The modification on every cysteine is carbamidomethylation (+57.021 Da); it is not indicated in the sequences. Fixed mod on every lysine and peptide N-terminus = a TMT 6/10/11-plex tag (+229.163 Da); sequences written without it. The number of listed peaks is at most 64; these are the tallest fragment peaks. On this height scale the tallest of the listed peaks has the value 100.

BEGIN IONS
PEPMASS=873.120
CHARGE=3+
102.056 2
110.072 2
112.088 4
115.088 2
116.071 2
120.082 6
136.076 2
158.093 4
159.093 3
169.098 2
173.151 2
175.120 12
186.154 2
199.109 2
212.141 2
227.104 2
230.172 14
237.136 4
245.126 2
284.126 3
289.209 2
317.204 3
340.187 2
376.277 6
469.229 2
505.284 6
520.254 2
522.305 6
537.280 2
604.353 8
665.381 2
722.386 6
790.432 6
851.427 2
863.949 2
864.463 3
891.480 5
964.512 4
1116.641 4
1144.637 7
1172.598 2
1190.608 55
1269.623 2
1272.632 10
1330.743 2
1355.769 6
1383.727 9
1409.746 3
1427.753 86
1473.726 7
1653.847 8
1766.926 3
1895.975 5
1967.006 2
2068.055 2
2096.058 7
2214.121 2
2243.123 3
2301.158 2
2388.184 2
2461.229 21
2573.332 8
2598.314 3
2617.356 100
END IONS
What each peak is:
175.120 y1 +R
522.305 y4 +FLS
722.386 y6 +AE
851.427 y7 +E
964.512 y8 +L
1190.608 y10 +PE
1473.726 y13 +PAD
863.949 y15++ +PR
2214.121 y19
2301.158 y20 +S
317.204 b1 +S
505.284 b3 +ST
604.353 b4 +V
790.432 b5 +W
891.480 b6 +T
1144.637 b8 +PR
1427.753 b11 +PAD
1653.847 b13 +PE
1766.926 b14 +L
1895.975 b15 +E
1967.006 b16 +A
2096.058 b17 +E
2243.123 b18 +F
158.093 y1-NH3
245.126 y2-NH3
1172.598 y10-H2O
1409.746 b11-H2O
289.209 a1
1116.641 a8
2068.055 a17
2617.356 precursor
169.098 int. PA
199.109 int. TP
227.104 int. PE
284.126 int. PAD
340.187 int. PEL
469.229 int. PELE
537.280 int. PRPAD
102.056 immonium E
112.088 immonium R-NH3
120.082 immonium F
159.093 immonium W
230.172 cleaved tag
Putative IDs: {"SSTVWTPRPADPELEAEFLSR": "very high"}
PTMs: only the fixed ones; Formula: C114[13C]4H182N29[15N]O37; Calculated mass: 2616.3387 Da; Explained intensity: 82%; Bonds covered: 15 of 20; Observed mass: 2616.338 Da

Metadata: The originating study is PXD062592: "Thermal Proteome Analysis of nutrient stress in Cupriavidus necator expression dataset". Organism(s): Cupriavidus necator H16. Conditions of this sample: strain: H16; material: cells. The protein sample was treated with trypsin for digestion. Analysis was carried out on Q Exactive. The peak lists were processed by MaxQuant, which moves fragments of known charge to their 1+ m/z.